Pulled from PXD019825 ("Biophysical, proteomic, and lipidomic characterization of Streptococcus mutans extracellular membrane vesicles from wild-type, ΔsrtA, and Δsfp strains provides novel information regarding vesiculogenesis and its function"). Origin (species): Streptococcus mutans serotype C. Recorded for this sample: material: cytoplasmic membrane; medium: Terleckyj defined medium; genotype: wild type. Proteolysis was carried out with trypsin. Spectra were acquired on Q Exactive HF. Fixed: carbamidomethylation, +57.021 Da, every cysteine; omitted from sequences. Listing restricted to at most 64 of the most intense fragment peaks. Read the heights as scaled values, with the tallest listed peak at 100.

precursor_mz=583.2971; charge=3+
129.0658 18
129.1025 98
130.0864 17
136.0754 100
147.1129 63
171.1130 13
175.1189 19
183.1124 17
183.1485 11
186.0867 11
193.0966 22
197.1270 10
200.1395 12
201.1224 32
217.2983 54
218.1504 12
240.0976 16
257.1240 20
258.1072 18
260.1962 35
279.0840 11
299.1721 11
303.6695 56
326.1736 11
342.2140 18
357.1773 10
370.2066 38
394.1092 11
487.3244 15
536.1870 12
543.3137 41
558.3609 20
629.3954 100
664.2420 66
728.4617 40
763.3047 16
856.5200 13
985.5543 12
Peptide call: M[+15.9949]MDAAAGVEQVAANIIK
Certainty: 60%
Other candidates: MM[+15.9949]DAAAGVEQVAANIIK (prob. 40%)
Localization is not certain.
Species: Streptococcus mutans
Labelled peaks, assuming the first: y6 = 629.3954; y1-H2O = 129.1025; b7 = 664.2420; y1 = 147.1129; y7 = 728.4617; int. QVAA = 370.2066; y2 = 260.1962; int. AAN = 257.1240; y5 = 558.3609; int. DAA = 258.1072; y1-NH3 = 130.0864; b8 = 763.3047; y4 = 487.3244; y8 = 856.5200; y9 = 985.5543; b5 = 536.1870; b2 = 279.0840; int. QVA = 299.1721; b3 = 394.1092; int. VEQ = 357.1773